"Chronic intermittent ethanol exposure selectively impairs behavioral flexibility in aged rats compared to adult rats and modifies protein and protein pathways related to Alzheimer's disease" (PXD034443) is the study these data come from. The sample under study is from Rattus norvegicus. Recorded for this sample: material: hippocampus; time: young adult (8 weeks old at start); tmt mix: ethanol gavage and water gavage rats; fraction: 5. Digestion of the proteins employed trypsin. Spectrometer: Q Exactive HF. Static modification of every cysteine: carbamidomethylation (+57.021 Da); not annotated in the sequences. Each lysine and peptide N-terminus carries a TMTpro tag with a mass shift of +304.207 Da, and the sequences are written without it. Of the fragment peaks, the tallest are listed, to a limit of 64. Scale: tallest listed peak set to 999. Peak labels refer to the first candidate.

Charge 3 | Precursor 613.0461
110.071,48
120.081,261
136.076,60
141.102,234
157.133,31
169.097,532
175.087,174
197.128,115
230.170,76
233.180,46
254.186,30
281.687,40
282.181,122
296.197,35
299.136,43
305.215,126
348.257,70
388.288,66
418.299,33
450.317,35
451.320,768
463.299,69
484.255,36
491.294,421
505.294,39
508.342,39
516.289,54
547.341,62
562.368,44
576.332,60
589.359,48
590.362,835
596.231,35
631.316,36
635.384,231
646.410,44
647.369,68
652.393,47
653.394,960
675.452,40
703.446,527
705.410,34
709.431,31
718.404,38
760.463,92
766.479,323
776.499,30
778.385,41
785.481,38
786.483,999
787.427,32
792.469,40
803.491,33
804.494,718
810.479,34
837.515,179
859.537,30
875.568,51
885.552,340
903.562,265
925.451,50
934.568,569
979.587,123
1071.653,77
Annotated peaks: 451.320 [y1], 653.394 [y2], 766.479 [y3], 837.515 [y4], 934.568 [y5], 491.294 [b1], 590.362 [b2], 703.446 [b3], 804.494 [b4], 903.562 [b5], 1071.653 [b7], 635.384 [y2-18], 786.483 [b4-18], 885.552 [b5-18], 463.299 [a1], 562.368 [a2], 675.452 [a3], 776.499 [a4], 875.568 [a5], 141.102 [internal PA-28], 169.097 [internal PA], 197.128 [internal VP], 282.181 [internal PAI], 484.255 [internal PAIW(ox)], 305.215 [whole tag]
Putative IDs:
1) WVITVPAIW(ox)K (confidence 70%)
2) WVLTVPAIW(ox)K (confidence 15%)
Leucine and isoleucine cannot be told apart here.